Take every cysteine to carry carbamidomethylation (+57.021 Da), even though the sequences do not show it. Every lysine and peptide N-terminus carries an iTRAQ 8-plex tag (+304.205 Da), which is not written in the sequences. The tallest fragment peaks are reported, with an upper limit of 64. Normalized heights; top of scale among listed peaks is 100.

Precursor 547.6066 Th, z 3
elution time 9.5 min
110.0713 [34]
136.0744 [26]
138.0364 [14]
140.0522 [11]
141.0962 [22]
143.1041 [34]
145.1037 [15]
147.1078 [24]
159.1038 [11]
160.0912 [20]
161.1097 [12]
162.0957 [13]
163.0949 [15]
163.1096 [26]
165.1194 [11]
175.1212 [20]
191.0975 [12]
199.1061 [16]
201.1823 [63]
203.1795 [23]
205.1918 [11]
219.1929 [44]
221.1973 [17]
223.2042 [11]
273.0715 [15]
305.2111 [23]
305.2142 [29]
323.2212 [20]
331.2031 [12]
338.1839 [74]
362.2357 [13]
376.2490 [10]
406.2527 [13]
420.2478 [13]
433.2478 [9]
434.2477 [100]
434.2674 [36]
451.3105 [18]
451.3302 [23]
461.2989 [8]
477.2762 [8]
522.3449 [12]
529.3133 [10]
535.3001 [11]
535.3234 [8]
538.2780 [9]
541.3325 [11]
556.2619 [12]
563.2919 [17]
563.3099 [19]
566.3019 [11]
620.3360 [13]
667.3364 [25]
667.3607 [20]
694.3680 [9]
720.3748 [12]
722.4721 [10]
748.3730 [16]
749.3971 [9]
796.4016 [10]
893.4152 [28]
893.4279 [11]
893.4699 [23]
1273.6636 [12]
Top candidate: EEGQPETLDYR [99%]
Modified residues: only the fixed ones
Calculated monoisotopic mass: 1639.7996 Da
Mass error: -1.0 ppm
Matched intensity: 30%
Backbone bonds with an ion: 7 of 10
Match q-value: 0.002
Order taken from the database: G3-Q4, P5-E6, L8-D9
Matched peaks: [(434.2477, "b1"), (338.1839, "y2"), (136.0744, "imm(Y)"), (667.3364, "y5"), (305.2111, "tag ion"), (175.1212, "y1"), (563.2919, "b2"), (748.3730, "b4"), (406.2527, "a1"), (720.3748, "a4"), (556.2619, "internal-PETLD"), (535.3001, "a2"), (566.3019, "y4"), (893.4279, "y7")]

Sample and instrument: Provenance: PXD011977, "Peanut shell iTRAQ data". Organism(s): Arachis hypogaea. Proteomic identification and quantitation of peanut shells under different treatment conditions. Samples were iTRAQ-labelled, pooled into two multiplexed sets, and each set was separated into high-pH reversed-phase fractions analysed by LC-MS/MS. The sample: run type: fraction series; material: shell; extract: high-pH reversed-phase peptide fraction; itraq channels: mixed treatment conditions. Digestion of the proteins employed trypsin. Acquired on TripleTOF 5600.